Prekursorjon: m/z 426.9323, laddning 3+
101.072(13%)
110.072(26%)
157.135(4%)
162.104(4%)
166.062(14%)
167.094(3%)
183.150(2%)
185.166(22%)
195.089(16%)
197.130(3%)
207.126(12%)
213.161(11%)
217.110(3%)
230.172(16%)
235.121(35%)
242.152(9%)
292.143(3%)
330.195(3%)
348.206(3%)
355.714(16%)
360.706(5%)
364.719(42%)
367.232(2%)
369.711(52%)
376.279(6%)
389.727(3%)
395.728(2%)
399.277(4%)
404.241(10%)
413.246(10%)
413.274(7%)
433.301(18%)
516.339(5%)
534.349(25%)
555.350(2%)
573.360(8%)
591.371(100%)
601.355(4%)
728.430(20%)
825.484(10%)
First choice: GALVLPHGTGK(+229.16)
How sure: 99%
Bond coverage: 7 of 10 | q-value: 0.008 | From protein: Large ribosomal subunit protein uL1 (rplA, B8G1V1) | Species: Desulfitobacterium hafniense
Fragment assignments: 101.07 a2, 110.07 H immonium, 167.09 int. HG-CO, 185.17 int. LV-CO, 195.09 int. HG, 207.13 int. PH-CO, 213.16 int. LV, 230.17 whole tag, 235.12 int. PH, 242.15 b3, 292.14 int. PHG, 348.21 int. LPH, 355.71 y5-H2O 2+, 364.72 y5 2+, 376.28 y1, 404.24 y6-H2O 2+, 413.25 y6 2+, 433.30 y2, 516.34 y3-H2O, 534.35 y3, 573.36 y4-H2O, 591.37 y4, 728.43 y5, 825.48 y6

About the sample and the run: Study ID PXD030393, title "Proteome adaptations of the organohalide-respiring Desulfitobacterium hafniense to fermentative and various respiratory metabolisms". The biological source of the sample is Desulfitobacterium hafniense DCB-2. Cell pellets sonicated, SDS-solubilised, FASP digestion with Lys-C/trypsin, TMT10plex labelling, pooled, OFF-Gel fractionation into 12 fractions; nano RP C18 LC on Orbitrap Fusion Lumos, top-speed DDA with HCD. The sample: strain: DCB-2; material: cells; extract: OFF-Gel peptide fraction; fraction: 11. Cleaved with trypsin. Spectra from Orbitrap Fusion Lumos, fragmentation method HCD.